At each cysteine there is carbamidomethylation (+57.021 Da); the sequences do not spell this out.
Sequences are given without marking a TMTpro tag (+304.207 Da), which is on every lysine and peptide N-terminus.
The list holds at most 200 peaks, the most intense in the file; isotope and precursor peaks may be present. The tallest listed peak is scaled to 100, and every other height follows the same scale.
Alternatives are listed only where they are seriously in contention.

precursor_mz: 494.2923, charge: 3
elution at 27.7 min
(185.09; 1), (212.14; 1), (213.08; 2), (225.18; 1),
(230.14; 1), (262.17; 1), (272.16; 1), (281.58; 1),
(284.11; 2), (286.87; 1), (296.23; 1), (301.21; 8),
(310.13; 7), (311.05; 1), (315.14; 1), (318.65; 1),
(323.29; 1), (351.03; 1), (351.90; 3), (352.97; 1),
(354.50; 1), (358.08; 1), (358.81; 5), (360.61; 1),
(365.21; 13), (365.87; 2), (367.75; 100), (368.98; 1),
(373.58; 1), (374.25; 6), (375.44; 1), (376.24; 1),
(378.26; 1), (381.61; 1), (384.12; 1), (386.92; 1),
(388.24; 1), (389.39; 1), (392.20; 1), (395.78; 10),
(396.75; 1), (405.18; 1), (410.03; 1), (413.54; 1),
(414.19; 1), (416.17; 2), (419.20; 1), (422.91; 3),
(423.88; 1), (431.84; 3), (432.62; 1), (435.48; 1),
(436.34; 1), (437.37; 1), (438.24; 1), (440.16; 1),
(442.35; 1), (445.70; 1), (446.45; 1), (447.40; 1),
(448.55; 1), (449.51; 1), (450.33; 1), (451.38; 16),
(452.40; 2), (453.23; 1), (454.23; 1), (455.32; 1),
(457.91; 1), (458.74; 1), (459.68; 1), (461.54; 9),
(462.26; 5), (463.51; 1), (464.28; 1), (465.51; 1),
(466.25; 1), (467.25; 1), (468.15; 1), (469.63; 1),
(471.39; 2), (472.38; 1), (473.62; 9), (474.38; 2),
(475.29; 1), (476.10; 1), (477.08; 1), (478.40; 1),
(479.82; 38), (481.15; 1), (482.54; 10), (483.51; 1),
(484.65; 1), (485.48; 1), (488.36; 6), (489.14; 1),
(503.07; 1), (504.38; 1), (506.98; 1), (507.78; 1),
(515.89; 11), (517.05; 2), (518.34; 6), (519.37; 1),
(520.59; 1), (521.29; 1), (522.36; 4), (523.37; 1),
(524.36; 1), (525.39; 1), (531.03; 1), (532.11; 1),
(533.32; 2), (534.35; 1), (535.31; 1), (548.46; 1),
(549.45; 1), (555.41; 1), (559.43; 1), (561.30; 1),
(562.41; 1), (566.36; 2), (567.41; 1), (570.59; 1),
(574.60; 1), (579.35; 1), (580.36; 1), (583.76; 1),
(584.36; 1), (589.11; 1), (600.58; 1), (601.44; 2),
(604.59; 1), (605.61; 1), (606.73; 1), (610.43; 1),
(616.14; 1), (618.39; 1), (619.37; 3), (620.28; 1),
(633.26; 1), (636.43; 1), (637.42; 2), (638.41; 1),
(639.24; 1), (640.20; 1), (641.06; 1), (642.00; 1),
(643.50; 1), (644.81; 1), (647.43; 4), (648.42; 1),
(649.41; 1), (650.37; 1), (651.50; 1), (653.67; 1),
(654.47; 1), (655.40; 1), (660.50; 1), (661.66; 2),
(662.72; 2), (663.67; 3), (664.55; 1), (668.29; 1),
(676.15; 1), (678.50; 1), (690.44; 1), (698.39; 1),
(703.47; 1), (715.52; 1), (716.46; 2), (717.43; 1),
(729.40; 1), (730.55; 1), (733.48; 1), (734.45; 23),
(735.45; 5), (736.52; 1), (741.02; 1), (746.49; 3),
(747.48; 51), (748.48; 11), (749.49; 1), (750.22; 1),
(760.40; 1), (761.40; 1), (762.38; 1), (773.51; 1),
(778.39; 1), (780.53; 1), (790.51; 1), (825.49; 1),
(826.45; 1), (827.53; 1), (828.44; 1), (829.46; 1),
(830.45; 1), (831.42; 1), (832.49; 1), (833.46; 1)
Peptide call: AAATQPDAK
Est. probability: 99%
Chemical formula: C52[13C]14H111N13[15N]4O20; Calculated monoisotopic mass: 1479.8542 Da; Taxon: Homo sapiens; Order not shown by the fragments: A1-A3
Ion assignments: 367.75 [y4(2+)] | 747.48 [b5] | 479.82 [b7(2+)] | 734.45 [y4] | 451.38 [y1] | 365.21 [b5-H2O(2+)] | 515.89 [b8(2+)] | 748.48 [b5 isotope] | 482.54 [y6(2+)] | 473.62 [y6-H2O(2+) or y6-NH3(2+)] | 301.21 [b4-H2O(2+)] | 374.25 [b5(2+)] | 518.34 [b3] | 358.81 [y4-H2O(2+)] | 735.45 [y4 isotope] | 522.36 [y2] | 431.84 [y5(2+)] | 452.40 [y1 isotope] | 637.42 [y3] | 519.37 [b3 isotope] | 638.41 [y3 isotope] | 523.37 [y2 isotope]

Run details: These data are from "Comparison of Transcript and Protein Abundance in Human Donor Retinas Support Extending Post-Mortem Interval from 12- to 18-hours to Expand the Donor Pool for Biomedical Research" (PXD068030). The sample material stems from Homo sapiens. Protein cleavage by trypsin. Setup: Orbitrap Eclipse, CID. Expect fragment mass errors of up to 0.5 m/z.